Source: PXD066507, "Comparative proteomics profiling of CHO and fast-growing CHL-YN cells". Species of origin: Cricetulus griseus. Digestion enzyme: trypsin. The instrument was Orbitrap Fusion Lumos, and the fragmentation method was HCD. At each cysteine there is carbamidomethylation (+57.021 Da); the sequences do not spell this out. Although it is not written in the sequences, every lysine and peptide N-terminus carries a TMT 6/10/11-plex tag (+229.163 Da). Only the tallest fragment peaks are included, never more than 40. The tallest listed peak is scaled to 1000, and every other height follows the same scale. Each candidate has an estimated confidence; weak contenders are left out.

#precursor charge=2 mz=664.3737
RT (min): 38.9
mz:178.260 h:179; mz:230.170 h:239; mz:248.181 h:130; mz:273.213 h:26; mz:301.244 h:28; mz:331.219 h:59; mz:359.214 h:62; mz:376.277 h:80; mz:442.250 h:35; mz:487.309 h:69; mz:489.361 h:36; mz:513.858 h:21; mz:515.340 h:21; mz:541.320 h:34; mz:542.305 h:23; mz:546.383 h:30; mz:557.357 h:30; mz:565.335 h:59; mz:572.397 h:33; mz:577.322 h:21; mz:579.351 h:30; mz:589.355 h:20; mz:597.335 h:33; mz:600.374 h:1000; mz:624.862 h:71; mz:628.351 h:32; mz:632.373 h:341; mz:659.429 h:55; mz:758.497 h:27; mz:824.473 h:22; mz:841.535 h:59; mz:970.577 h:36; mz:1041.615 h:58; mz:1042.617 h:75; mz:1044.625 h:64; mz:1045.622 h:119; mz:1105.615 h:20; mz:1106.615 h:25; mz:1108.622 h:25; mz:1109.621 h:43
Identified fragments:
| m/z | ion |
|---|---|
| 230.170 | tag ion |
| 331.219 | a1 |
| 359.214 | b1 |
| 376.277 | y1 |
| 442.250 | b2-CH4SO |
| 489.361 | y2 |
| 541.320 | b3-CH4SO |
| 572.397 | y3-CH4SO |
| 577.322 | a3 |
| 628.351 | b4-CH4SO |
| 632.373 | parent-CH4SO++ |
| 659.429 | y4-CH4SO |
| 758.497 | y5-CH4SO |
Sequences that fit: {"EM[+15.9949]VSM[+15.9949]LK": "90%"}
Modifications: oxidation on M2 and oxidation on M5; Elemental formula: C51[13C]8H104N10[15N]2O17S2; Bonds covered: 3 of 6; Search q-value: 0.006